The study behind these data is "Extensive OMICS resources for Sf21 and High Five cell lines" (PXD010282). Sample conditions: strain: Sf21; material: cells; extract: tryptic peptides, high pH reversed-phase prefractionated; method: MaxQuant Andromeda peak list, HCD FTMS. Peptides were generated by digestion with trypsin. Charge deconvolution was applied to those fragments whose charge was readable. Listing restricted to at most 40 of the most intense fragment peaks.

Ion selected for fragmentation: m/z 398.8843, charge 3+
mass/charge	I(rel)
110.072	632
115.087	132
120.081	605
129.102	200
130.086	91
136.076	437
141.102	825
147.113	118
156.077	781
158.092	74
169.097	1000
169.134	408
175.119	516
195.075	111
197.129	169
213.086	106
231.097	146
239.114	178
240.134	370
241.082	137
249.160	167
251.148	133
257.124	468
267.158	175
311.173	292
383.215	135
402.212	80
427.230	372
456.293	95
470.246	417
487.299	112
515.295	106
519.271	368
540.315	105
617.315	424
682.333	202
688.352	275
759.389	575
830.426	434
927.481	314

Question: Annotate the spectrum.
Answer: 169.097 b2, 141.102 a2, 110.072 imm H, 120.081 imm F, 759.389 y7, 175.119 y1, 830.426 y8, 617.315 y5, 470.246 y4, 169.134 int. PV-CO, 240.134 int. PAA, 927.481 y9, 311.173 int. PAAA, 688.352 y6, 197.129 int. PV, 383.215 y3, 158.092 y1-NH3

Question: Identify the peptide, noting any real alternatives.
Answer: APVPAAAFSAHR
Est. probability: 0.99

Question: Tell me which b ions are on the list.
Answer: b2.

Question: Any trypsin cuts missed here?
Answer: There are none.

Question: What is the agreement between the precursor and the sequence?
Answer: Against the calculated m/z of 398.8841, the error is +0.4 ppm.